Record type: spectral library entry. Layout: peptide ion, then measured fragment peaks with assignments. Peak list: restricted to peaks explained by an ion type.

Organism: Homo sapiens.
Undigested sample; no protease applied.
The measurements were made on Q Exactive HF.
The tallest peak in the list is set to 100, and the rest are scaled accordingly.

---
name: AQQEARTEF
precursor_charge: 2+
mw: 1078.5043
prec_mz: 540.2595
peaks:
  84.045: 5  # immonium E-H2O
  101.072: 10  # immonium Q
  102.056: 3  # immonium E
  120.082: 9  # immonium F
  166.087: 13  # y1
  172.109: 3  # a2
  183.077: 30  # b2-NH3
  200.104: 39  # b2
  203.103: 2  # internal TE-CO
  230.115: 2  # internal QE-CO
  231.098: 4  # internal TE
  240.099: 4  # internal QE-H2O
  258.110: 3  # internal QE
  277.120: 4  # y2-H2O
  311.138: 3  # b3-NH3
  328.164: 3  # b3
  458.237: 2  # internal EART
  552.281: 7  # y4
  605.307: 2  # y5-H2O
  623.318: 32  # y5
  684.347: 3  # b6
  752.362: 39  # y6
  862.412: 27  # y7-H2O
  863.397: 22  # y7-NH3
  880.421: 100  # y7
  914.440: 5  # b8
  990.467: 18  # y8-H2O
  991.455: 18  # y8-NH3
Probability: 99%